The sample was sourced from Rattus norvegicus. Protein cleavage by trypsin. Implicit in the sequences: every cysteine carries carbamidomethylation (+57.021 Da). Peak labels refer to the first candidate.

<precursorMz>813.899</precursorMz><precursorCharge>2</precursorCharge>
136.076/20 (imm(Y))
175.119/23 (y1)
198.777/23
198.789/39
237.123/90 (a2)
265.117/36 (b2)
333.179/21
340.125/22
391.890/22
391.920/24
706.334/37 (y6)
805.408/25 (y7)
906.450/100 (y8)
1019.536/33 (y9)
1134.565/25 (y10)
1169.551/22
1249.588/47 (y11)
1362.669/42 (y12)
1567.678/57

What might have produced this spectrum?
TYIDDITVTTDVDR
Certainty: high

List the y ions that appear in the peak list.
y1, y6, y7, y8, y9, y10, y11 and y12.